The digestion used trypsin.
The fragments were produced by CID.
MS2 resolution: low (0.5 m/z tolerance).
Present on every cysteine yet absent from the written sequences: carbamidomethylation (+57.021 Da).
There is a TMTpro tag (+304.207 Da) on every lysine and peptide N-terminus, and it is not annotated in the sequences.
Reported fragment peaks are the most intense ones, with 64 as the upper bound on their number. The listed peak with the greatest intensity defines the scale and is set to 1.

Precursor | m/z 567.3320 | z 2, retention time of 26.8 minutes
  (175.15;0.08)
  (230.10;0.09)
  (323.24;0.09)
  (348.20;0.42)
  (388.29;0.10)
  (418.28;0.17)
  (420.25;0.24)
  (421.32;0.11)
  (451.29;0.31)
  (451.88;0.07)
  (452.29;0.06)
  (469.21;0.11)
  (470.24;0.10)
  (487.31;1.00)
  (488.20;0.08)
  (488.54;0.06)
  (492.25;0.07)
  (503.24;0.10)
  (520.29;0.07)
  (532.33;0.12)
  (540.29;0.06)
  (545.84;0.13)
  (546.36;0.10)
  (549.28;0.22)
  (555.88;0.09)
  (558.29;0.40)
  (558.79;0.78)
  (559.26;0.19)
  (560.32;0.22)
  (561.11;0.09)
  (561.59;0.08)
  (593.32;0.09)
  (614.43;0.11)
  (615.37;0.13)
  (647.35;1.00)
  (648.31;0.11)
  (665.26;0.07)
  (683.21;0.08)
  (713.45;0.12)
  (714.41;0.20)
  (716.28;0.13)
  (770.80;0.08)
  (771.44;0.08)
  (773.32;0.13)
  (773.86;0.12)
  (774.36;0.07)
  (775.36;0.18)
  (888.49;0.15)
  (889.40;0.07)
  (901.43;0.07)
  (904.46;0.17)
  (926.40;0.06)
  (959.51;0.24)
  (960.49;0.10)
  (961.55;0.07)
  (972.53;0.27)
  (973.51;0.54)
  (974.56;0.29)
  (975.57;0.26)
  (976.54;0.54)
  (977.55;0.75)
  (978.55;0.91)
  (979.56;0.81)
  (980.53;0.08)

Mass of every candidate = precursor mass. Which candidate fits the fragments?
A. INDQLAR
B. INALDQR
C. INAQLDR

A: INDQLAR. Series b and y, matched ions: 9 for A, 5 for B and 5 for C.

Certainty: 0.95
Fragment matches:
- 175.15: y1
- 487.31: y4
- 716.28: y6
- 418.28: b1
- 532.33: b2
- 647.35: b3
- 775.36: b4
- 888.49: b5
- 959.51: b6
- 558.79: precursor-H2O(2+)
- 488.20: y4 M+1
- 648.31: b3 M+1
- 889.40: b5 M+1
- 960.49: b6 M+1